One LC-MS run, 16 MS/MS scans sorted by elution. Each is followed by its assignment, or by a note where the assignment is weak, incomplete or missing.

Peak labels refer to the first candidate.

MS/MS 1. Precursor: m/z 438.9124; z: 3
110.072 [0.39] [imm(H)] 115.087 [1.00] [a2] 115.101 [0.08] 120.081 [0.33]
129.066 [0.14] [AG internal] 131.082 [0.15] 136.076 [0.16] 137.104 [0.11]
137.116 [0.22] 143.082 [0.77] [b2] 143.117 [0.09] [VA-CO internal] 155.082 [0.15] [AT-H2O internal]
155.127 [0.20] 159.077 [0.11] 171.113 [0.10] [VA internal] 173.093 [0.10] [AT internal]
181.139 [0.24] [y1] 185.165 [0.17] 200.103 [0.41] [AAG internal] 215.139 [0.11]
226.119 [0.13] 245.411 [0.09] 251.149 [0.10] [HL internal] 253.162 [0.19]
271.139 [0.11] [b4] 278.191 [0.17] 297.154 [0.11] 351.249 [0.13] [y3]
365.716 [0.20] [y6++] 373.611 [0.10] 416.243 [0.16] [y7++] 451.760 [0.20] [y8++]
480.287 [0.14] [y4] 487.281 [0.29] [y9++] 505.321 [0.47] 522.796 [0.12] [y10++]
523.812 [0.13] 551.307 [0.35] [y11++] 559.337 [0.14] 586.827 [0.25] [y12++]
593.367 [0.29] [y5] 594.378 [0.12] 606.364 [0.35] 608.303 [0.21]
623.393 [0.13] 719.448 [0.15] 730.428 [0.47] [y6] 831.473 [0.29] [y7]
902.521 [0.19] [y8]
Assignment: AAAGAAATHLEVAR(+6)
How sure: secure
Theoretical neutral mass: 1313.7147 Da | Precursor error: +0.5 ppm | Bonds covered: 11 of 13 | Stretches of unproven order: V12-A13

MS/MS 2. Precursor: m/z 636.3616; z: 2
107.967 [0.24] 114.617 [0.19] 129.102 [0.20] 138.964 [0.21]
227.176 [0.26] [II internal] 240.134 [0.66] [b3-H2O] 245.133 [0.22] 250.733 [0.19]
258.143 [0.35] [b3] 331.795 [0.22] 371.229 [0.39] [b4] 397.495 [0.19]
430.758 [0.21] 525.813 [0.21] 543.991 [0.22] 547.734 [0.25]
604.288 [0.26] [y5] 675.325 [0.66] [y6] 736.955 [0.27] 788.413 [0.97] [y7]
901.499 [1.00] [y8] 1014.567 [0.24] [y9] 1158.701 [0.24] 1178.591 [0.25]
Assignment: GTVIIIANHGDR(+6)
How sure: probable
Theoretical neutral mass: 1270.7089 Da | Precursor error: -0.2 ppm | Bonds covered: 5 of 11 | Stretches of unproven order: G1-V3, N8-R12

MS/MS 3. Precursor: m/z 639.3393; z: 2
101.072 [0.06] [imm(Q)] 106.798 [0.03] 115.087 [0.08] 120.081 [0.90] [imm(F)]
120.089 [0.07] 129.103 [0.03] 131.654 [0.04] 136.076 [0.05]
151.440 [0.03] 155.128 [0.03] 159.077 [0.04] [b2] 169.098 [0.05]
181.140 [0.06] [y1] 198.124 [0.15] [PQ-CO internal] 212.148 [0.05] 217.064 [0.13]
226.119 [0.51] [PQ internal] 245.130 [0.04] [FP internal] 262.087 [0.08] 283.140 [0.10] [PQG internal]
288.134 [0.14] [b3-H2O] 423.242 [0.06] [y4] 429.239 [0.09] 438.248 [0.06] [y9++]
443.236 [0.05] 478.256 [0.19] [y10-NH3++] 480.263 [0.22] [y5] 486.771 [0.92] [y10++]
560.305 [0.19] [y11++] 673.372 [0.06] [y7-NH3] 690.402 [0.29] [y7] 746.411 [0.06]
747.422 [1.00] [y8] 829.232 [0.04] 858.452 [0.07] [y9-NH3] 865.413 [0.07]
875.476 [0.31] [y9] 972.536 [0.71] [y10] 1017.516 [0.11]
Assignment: ASFPQGPIGGANR(+6)
How sure: secure
Theoretical neutral mass: 1276.6620 Da | Precursor error: +1.6 ppm | Bonds covered: 8 of 12 | Stretches of unproven order: A1-S2, P7-I8, G10-N12

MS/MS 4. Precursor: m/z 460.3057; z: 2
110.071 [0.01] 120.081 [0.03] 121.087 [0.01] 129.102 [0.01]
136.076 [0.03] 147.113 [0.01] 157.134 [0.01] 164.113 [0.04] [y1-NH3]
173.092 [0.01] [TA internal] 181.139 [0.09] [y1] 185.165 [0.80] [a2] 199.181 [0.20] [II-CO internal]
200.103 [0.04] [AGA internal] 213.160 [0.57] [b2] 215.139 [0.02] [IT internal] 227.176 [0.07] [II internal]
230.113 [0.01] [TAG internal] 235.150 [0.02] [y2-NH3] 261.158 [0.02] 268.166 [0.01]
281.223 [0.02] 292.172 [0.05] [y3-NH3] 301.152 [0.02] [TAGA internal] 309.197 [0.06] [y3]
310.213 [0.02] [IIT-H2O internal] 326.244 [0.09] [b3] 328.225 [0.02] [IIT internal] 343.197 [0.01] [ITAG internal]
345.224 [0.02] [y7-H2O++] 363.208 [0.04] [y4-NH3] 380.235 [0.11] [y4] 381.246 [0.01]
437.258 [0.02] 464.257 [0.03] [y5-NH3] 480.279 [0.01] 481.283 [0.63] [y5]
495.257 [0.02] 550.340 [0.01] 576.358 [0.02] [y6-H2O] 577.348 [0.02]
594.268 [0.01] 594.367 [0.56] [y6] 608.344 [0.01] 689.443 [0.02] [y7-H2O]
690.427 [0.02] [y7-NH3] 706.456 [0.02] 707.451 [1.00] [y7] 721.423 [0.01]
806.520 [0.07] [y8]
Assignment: LVIITAGAR(+6)
How sure: secure
Theoretical neutral mass: 918.5958 Da | Precursor error: +1.2 ppm | Bonds covered: 7 of 8 | Stretches of unproven order: G7-A8

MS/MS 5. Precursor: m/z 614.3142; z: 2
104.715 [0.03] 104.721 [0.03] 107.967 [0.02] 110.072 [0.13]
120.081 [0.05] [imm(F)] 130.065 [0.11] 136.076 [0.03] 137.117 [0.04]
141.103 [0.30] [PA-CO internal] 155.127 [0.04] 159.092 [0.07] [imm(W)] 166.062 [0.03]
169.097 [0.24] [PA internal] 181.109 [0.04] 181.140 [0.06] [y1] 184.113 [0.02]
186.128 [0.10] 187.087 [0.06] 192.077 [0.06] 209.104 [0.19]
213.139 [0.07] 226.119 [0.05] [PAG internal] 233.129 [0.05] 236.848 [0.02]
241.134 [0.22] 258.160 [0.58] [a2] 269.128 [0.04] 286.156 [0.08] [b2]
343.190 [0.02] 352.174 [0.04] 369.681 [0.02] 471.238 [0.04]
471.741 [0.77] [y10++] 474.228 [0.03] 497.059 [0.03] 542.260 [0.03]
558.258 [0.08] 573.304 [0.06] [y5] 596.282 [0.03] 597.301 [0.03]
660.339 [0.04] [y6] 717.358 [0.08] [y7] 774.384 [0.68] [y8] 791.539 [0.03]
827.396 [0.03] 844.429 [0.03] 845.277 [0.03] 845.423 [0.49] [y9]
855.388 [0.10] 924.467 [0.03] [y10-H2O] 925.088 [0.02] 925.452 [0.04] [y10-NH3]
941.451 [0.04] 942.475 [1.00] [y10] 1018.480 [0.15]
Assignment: WVPAGGSTGFSR(+6)
How sure: secure
Theoretical neutral mass: 1226.6139 Da | Precursor error: -0.1 ppm | Bonds covered: 7 of 11 | Stretches of unproven order: W1-V2, T8-S11

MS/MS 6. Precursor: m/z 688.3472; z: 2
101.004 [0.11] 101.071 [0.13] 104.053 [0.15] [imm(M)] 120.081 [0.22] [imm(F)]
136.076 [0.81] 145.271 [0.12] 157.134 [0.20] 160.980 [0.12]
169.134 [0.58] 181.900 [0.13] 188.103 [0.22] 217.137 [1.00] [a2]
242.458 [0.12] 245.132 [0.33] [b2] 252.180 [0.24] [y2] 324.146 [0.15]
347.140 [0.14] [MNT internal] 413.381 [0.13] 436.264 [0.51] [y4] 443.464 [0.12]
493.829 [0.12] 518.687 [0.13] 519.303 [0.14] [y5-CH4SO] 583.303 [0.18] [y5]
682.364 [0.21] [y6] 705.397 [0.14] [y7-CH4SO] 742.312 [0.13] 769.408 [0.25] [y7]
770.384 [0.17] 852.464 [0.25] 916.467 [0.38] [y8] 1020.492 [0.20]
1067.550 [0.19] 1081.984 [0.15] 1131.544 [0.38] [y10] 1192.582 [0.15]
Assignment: IMNTFSVM(ox)PSPK(+8)
How sure: secure
Theoretical neutral mass: 1374.6767 Da | Precursor error: +2.3 ppm | Bonds covered: 7 of 11 | Stretches of unproven order: I1-M2, N3-T4, P9-S10, P11-K12

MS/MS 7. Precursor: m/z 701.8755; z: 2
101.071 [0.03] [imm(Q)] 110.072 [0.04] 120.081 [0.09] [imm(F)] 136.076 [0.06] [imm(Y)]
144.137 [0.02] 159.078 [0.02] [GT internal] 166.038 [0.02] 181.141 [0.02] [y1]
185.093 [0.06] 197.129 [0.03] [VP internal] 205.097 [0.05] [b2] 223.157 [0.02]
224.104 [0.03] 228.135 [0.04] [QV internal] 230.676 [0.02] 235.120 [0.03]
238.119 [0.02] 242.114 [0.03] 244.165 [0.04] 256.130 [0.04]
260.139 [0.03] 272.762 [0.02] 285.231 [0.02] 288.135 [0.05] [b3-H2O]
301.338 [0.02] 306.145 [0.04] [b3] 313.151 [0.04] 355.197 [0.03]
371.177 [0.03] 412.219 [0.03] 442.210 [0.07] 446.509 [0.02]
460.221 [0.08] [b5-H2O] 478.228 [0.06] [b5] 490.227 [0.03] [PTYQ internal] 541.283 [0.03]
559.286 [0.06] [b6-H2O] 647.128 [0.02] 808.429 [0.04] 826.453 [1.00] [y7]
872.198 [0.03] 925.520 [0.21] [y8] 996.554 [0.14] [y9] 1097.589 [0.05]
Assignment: FGTTAVPTYQVGR(+6)
How sure: secure
Theoretical neutral mass: 1401.7348 Da | Precursor error: +1.2 ppm | Bonds covered: 6 of 12 | Stretches of unproven order: F1-G2, P7-G12

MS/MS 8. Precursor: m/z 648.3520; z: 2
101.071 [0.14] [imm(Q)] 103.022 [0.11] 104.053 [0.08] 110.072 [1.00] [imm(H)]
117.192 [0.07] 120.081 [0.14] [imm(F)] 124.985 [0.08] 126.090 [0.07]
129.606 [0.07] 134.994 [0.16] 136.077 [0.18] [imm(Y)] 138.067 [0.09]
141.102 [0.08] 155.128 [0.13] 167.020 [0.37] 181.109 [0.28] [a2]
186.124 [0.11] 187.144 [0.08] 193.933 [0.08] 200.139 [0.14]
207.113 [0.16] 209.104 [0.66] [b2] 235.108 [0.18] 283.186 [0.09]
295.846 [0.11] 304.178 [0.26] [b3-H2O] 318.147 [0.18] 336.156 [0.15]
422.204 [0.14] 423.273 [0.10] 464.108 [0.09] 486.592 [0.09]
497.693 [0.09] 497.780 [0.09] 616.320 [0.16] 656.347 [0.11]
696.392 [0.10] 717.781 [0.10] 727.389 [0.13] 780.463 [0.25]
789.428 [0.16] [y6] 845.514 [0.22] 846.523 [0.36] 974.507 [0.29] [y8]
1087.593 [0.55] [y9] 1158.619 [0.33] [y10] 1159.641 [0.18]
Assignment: HALGQYVQAFR(+6)
How sure: favoured

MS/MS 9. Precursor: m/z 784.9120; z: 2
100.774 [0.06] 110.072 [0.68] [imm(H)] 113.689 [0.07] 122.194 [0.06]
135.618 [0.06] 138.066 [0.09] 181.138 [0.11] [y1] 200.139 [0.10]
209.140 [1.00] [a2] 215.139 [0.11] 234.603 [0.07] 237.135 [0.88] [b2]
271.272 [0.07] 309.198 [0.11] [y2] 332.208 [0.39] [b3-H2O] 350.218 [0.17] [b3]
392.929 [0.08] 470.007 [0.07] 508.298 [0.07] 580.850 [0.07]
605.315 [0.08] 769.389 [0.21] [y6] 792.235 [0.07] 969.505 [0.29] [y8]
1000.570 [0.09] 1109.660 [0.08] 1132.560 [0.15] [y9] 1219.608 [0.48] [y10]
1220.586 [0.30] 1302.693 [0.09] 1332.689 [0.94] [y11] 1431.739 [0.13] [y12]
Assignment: HVISYSLSPFEQR(+6)
How sure: secure
Theoretical neutral mass: 1567.8090 Da | Precursor error: +0.3 ppm | Bonds covered: 8 of 12 | Stretches of unproven order: S6-L7, S8-E11

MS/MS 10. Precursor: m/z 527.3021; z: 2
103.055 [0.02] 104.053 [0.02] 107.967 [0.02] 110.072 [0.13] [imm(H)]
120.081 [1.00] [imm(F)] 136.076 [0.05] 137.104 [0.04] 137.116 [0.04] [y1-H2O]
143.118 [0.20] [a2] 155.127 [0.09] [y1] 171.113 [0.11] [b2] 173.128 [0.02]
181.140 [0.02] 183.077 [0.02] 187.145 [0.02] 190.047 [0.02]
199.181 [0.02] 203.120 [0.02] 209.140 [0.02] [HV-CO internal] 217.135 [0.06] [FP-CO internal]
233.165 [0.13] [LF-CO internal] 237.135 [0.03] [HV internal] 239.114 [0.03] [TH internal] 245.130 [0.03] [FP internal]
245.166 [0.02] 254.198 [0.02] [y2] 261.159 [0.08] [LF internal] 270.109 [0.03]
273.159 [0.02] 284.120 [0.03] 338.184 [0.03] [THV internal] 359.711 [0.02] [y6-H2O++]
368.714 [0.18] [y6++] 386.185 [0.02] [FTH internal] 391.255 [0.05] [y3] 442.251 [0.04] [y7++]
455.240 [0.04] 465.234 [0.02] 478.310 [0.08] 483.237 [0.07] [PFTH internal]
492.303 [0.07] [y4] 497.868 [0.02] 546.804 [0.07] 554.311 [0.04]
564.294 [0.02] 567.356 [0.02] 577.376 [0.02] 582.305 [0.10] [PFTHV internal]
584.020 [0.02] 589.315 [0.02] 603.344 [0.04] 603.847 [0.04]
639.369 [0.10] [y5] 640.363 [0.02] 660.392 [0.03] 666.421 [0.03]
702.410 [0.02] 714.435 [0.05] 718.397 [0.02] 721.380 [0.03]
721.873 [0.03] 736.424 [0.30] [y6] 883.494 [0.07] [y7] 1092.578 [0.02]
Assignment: GLFPFTHVK(+8)
How sure: secure
Theoretical neutral mass: 1052.5899 Da | Precursor error: -0.2 ppm | Bonds covered: 7 of 8 | Stretches of unproven order: G1-L2

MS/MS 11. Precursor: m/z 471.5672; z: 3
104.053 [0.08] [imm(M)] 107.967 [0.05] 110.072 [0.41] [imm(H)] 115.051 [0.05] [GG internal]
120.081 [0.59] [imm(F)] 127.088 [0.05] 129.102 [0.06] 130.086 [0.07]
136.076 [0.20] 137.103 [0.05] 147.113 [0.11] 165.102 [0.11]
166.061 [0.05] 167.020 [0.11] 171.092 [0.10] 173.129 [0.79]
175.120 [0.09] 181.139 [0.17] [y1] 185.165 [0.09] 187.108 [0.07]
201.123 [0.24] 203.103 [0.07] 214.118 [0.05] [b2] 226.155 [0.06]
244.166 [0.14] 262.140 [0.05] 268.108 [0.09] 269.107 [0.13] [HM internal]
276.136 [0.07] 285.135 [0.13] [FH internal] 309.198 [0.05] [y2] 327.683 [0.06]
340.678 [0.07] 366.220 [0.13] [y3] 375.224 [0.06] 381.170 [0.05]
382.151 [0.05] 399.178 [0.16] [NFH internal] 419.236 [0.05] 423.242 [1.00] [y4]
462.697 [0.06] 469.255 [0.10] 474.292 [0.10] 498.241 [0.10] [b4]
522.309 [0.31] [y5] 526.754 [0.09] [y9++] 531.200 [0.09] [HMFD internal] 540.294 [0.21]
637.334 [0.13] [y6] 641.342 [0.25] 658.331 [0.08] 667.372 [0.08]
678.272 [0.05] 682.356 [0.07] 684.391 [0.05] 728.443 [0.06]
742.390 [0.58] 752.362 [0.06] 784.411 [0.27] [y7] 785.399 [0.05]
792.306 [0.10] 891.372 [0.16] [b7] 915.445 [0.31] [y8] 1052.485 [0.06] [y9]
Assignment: VNFHMFDVGGQR(+6)
How sure: secure
Theoretical neutral mass: 1411.6762 Da | Precursor error: +2.5 ppm | Bonds covered: 10 of 11 | Stretches of unproven order: V1-N2

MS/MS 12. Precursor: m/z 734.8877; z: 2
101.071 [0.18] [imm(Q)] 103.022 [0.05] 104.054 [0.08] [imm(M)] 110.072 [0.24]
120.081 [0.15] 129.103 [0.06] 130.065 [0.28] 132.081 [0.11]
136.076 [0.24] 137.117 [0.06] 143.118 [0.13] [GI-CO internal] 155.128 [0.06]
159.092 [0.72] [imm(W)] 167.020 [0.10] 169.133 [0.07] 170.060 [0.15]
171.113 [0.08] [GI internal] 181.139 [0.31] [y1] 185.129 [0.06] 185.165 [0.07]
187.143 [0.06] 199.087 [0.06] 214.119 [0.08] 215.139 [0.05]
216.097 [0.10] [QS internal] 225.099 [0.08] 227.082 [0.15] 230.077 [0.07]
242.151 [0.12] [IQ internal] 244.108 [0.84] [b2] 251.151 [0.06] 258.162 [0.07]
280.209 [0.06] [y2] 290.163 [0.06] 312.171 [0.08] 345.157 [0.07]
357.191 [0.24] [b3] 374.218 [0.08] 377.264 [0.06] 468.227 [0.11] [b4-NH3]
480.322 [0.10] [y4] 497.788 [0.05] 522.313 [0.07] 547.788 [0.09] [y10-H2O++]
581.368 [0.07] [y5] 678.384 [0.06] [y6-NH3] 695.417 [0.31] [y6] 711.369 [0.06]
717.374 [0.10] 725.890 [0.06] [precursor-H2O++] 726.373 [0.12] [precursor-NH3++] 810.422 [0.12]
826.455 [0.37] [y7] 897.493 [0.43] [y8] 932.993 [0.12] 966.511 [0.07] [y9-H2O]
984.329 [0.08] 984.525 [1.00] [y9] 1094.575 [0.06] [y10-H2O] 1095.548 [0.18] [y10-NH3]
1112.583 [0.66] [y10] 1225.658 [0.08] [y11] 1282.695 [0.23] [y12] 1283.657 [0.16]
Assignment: WGIQSAMNTSIVR(+6)
How sure: secure
Theoretical neutral mass: 1467.7600 Da | Precursor error: +0.6 ppm | Bonds covered: 11 of 12 | Stretches of unproven order: S10-I11

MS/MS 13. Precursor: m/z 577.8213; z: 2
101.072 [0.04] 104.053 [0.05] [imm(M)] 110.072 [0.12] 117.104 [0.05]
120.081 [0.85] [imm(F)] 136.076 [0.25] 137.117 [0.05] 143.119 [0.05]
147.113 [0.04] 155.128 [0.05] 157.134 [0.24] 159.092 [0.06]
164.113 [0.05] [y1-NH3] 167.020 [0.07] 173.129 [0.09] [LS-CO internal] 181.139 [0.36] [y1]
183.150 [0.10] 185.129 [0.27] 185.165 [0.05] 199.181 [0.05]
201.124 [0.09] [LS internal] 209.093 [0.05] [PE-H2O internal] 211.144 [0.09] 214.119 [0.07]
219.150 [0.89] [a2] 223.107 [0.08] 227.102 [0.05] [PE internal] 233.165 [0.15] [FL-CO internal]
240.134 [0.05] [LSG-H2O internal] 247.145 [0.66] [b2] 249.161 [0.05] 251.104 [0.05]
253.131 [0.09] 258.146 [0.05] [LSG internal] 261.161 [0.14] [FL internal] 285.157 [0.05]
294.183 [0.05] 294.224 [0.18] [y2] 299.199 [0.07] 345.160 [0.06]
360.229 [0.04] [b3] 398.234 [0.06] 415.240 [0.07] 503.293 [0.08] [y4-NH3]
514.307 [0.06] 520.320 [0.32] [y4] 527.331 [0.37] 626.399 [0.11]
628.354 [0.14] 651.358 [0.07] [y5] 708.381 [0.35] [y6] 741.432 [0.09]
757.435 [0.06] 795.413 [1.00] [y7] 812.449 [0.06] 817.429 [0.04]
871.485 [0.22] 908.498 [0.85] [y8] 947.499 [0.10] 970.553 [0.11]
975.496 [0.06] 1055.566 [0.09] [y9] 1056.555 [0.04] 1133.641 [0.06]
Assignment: VFLSGMPELR(+6)
How sure: secure
Theoretical neutral mass: 1153.6261 Da | Precursor error: +1.7 ppm | Bonds covered: 8 of 9 | Stretches of unproven order: P7-E8

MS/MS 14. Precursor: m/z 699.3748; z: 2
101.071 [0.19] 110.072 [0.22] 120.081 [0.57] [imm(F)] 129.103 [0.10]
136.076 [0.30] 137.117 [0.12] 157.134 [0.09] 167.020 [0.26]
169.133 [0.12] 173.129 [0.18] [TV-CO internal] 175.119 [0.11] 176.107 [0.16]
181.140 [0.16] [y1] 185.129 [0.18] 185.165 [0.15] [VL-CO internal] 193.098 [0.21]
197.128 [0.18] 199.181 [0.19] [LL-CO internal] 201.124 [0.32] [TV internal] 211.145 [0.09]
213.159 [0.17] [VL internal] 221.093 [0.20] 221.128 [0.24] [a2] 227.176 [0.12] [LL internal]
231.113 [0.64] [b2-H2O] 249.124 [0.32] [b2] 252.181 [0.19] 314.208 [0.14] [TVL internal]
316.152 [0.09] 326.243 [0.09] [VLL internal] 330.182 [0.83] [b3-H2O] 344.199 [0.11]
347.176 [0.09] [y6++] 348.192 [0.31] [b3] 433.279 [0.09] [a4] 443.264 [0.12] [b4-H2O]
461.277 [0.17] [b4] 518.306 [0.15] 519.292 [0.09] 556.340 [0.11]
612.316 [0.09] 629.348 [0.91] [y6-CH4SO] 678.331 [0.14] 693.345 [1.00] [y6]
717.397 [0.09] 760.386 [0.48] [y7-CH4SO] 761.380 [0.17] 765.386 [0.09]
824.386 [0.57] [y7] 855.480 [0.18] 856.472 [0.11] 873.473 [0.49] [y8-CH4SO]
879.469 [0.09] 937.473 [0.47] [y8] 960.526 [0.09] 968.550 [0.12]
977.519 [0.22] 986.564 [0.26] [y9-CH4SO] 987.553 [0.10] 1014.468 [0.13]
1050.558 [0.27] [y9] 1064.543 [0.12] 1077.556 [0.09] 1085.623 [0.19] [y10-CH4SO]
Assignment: FTVLLMPNGPM(ox)R(+6)
How sure: secure
Theoretical neutral mass: 1396.7302 Da | Precursor error: +3.4 ppm | Bonds covered: 6 of 11 | Stretches of unproven order: F1-T2, P7-M11

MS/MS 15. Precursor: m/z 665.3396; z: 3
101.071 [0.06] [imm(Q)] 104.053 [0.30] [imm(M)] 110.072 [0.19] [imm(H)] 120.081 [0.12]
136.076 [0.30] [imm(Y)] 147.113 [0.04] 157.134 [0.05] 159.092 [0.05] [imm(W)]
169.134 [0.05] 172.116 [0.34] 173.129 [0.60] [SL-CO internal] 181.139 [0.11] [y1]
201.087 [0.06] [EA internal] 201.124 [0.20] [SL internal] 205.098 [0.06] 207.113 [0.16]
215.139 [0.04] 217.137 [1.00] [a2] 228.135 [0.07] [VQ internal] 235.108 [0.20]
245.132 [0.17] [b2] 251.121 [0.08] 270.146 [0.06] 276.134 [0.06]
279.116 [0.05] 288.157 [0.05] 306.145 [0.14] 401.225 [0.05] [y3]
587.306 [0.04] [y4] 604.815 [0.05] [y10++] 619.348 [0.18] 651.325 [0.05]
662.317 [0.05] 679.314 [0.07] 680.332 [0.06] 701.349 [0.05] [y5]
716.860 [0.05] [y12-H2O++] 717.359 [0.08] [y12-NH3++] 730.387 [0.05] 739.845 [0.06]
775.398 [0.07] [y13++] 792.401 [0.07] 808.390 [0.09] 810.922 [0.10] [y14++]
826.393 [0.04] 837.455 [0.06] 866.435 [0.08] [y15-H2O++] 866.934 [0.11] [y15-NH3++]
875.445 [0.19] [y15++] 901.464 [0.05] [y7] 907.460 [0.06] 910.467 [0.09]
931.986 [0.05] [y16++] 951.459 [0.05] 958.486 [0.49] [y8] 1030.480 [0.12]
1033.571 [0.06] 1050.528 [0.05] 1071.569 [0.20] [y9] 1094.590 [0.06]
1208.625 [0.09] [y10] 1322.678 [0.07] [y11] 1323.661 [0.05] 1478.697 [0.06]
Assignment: MIEAVQNHIGSLNWGYR(+6)
How sure: secure
Theoretical neutral mass: 1992.9935 Da | Precursor error: +1.7 ppm | Bonds covered: 13 of 16 | Stretches of unproven order: V5-Q6, S11-L12, G15-Y16

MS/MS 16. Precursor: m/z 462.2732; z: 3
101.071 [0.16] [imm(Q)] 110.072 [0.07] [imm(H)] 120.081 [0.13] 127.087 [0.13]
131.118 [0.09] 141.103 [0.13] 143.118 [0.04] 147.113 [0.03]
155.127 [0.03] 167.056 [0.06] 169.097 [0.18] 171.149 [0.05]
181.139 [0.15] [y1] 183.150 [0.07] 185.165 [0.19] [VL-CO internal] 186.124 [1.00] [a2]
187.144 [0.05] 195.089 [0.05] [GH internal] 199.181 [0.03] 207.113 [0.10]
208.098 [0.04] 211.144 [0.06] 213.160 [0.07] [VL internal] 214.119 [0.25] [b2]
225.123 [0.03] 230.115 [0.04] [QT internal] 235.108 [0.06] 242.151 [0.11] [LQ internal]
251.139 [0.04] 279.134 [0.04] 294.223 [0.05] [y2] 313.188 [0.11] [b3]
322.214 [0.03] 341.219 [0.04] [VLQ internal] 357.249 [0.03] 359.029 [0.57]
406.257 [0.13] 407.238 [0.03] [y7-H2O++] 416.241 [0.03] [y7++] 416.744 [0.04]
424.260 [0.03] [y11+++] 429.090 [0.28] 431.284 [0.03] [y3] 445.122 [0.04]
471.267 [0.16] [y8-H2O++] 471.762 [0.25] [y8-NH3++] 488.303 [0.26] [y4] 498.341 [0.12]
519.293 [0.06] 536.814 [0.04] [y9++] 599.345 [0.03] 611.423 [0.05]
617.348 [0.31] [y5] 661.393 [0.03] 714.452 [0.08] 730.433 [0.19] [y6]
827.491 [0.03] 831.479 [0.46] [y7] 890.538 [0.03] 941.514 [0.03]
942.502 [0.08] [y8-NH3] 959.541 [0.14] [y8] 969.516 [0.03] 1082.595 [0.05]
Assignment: NVVLQTLEGHLR(+6)
How sure: secure
Theoretical neutral mass: 1383.7930 Da | Precursor error: +3.5 ppm | Bonds covered: 11 of 11 | Stretches of unproven order: none

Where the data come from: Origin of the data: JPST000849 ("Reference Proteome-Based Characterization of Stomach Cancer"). Biological source: Homo sapiens. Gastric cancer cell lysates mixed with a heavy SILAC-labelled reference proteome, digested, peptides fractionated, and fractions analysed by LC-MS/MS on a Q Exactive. Sample details: strain: SNU-1; material: cells; health: stomach cancer; fraction: fraction 7. Enzyme used for proteolysis: trypsin. Precursors were fragmented using HCD; instrument: Q Exactive.